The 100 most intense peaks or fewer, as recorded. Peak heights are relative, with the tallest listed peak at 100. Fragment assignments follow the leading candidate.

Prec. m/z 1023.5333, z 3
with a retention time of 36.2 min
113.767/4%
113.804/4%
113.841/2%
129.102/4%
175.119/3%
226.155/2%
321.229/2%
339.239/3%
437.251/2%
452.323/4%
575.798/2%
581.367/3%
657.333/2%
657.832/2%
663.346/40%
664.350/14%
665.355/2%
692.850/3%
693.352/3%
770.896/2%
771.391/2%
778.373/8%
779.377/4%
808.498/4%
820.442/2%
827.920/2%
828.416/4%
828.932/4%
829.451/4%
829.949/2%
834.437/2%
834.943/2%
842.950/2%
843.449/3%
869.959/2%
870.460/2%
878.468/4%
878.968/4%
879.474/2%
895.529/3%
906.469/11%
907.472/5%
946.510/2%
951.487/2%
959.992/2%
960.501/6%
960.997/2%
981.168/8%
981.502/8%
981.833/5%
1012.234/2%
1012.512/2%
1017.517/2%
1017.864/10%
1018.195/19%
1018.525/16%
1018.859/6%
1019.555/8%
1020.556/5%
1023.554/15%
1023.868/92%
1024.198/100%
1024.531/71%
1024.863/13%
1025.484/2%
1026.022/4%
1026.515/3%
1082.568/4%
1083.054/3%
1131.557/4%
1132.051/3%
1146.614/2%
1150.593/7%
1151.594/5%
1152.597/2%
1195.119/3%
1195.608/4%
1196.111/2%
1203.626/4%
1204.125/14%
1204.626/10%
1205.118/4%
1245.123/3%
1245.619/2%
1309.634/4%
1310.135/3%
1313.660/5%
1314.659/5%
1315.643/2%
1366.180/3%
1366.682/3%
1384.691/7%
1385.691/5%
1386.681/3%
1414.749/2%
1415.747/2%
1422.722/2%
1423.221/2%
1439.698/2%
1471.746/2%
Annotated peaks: 175.119 (y1), 437.251 (y3), 663.346 (y5), 778.373 (y6), 906.469 (y7), 1019.555 (y8), 1150.593 (y9), 575.798 (y9++), 1313.660 (y10), 657.333 (y10++), 1384.691 (y11), 692.850 (y11++), 770.896 (y13++), 827.920 (y14++), 226.155 (b2), 339.239 (b3), 452.323 (b4), 581.367 (b5), 808.498 (b7), 895.529 (b8), 1414.749 (b12), 842.950 (b15++), 878.468 (b16++), 959.992 (b17++), 1203.626 (b21++), 321.229 (b3-H2O), 834.437 (b15-NH3++), 869.959 (b16-NH3++), 951.487 (b17-NH3++), 1195.119 (b21-NH3++), 1017.517 (parent-H2O+++), 1017.864 (parent-NH3+++), 657.832 (y10++ 13C), 664.350 (y5 13C), 665.355 (y5 13C2), 693.352 (y11++ 13C), 771.391 (y13++ 13C), 779.377 (y6 13C), 834.943 (b15-NH3++ 13C), 843.449 (b15++ 13C), 870.460 (b16-NH3++ 13C), 878.968 (b16++ 13C), 879.474 (b16++ 13C2), 907.472 (y7 13C), 1018.195 (parent-NH3+++ 13C), 1018.525 (parent-NH3+++ 13C2), 1018.859 (parent-NH3+++ 13C3), 1020.556 (y8 13C), 1151.594 (y9 13C), 1152.597 (y9 13C2), 1314.659 (y10 13C), 1385.691 (y11 13C), 1415.747 (b12 13C)
Peptide matches:
1. KPLLENLSKFEDNGVAYMIKDPEVYR	0.99
Calculated monoisotopic mass: 3067.5689 Da | Explained intensity: 38% | Cleavages seen: 17 of 25 | Protein match: Ferredoxin--NADP reductase (Celly_0879, F0RD24) | Location: 125-150 | Organism: Cellulophaga lytica

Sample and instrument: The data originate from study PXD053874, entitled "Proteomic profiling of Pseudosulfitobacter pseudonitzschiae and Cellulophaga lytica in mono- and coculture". Species listed for the study: Cellulophaga lytica and Pseudosulfitobacter pseudonitzschiae. Digestion enzyme: trypsin. Spectra from Orbitrap Exploris 480, fragmentation method HCD.